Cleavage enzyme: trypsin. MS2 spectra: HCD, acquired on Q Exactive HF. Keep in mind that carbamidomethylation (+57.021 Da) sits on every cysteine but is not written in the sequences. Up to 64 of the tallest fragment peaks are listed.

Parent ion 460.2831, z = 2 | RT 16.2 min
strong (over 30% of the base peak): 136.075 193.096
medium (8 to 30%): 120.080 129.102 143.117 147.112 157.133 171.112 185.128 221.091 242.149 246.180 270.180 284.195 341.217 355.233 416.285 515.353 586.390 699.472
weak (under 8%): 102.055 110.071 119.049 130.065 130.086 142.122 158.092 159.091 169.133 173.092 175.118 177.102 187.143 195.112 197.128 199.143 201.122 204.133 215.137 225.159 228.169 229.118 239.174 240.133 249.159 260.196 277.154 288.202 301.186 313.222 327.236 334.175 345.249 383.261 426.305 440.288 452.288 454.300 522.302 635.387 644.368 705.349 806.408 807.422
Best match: GYLAVAVVK
Assignment confidence: confident, 99%
Calculated monoisotopic mass: 918.5539 Da
Mass error: -2.4 ppm
Bond coverage: 7 of 8
Precursor neutral mass: 918.552 Da
Residues whose order the peaks leave open: G1-Y2
Peak assignments: 193.096: a2 | 136.075: immonium Y | 221.091: b2 | 586.390: y6 | 242.149: AVA internal | 246.180: y2 | 171.112: AV internal | 341.217: AVAV internal | 143.117: AV-CO internal | 147.112: y1 | 699.472: y7 | 129.102: y1-H2O | 355.233: LAVA internal | 515.353: y5 | 416.285: y4 | 270.180: VAV internal | 185.128: LA internal | 157.133: LA-CO internal | 284.195: LAV internal | 130.086: y1-NH3 | 345.249: y3 | 249.159: YL-CO internal | 334.175: b3 | 327.236: y3-H2O | 228.169: y2-H2O | 199.143: VV internal | 277.154: YL internal